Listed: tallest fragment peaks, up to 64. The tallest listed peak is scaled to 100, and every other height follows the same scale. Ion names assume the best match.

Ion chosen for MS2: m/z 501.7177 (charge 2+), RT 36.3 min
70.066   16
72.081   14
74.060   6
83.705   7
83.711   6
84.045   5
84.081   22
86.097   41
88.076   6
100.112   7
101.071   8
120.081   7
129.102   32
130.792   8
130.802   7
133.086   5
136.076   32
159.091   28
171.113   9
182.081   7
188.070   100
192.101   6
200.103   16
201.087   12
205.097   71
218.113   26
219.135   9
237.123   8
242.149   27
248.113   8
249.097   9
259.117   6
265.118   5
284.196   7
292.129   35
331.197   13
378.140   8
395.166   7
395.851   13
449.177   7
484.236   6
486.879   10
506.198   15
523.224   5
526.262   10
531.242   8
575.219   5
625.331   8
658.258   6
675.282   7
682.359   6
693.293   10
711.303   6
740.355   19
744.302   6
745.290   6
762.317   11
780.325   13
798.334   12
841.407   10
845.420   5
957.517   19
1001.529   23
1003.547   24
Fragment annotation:
| m/z | ion |
|---|---|
| 74.06 | immonium T |
| 84.05 | immonium E-H2O |
| 101.07 | a1 |
| 159.09 | immonium W |
| 205.10 | y1 |
| 248.11 | b2-H2O |
| 249.10 | b2-NH3 |
| 292.13 | y2 |
| 378.14 | b3-NH3 |
| 395.17 | b3 |
| 449.18 | b4-NH3 |
| 506.20 | b5-NH3 |
| 523.22 | b5 |
| 693.29 | b7-H2O |
| 711.30 | b7 |
| 780.33 | b8-H2O |
| 798.33 | b8 |
Top candidate: QHEAGSTSW
ID confidence: confident
Formula: C42H59N13O16 | Precursor error: +0.6 ppm | Matched intensity: 28% | Order not shown by the fragments: Q1-E3, A4-G5, S6-T7

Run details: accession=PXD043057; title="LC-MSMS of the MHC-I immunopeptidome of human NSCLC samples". The biological material was derived from Homo sapiens. The sample: material: lung tumor tissue; clinical group: non-small cell lung carcinoma; extract: MHC class I immunoprecipitation (W6/32), eluted peptides. Note that the peptides were measured with no protease digestion. For these measurements the instrument was orbitrap.